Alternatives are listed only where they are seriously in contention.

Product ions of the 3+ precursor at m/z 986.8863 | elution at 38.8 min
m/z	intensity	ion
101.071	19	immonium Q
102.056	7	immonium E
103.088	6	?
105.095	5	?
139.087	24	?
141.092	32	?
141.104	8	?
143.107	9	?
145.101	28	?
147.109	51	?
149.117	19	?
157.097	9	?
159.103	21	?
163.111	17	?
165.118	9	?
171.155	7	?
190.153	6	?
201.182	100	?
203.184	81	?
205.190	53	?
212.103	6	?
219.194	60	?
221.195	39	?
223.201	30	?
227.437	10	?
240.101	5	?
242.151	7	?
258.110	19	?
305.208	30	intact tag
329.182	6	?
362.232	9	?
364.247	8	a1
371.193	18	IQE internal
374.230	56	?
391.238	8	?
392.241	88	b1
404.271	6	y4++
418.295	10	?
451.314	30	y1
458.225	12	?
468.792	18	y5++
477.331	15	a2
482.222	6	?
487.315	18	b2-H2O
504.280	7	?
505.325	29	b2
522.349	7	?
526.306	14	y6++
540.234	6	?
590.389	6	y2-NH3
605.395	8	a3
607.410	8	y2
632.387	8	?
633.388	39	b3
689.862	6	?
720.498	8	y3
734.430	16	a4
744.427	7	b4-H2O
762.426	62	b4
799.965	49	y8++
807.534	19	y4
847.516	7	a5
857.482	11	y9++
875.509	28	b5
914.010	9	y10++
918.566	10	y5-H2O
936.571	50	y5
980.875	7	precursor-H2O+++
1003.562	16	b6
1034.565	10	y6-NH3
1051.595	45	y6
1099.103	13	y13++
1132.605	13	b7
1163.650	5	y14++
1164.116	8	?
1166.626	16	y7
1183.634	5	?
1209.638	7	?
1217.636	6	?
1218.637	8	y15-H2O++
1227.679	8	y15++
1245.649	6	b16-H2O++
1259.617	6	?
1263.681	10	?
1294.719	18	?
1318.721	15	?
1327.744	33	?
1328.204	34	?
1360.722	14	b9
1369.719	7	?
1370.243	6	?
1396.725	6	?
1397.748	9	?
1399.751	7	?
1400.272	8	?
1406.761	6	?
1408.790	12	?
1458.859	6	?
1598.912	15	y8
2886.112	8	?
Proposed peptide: (+304.21)-SIQEIQELDK(+304.21)DDESLRK(+304.21) (prob. 0.99)
Mods: an iTRAQ 8-plex tag on the N-terminus, an iTRAQ 8-plex tag on K10 and an iTRAQ 8-plex tag on K17 | Molecular formula: C106[13C]21H216N33[15N]3O43 | Monoisotopic mass: 2957.6438 Da | Precursor error: -2.3 ppm | Explained intensity: 44% | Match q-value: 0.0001 | Neutral mass: 2957.637 Da | Stretches of unproven order: none

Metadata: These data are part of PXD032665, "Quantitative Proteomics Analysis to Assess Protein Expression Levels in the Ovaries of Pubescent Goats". The sample originates from Capra hircus. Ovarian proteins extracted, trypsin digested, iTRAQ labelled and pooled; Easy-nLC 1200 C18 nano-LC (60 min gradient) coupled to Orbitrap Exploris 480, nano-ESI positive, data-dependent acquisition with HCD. Sample details: strain: Anhui white goat; material: ovary; itraq mix: prepubertal and pubertal ovaries. Cleaved with trypsin.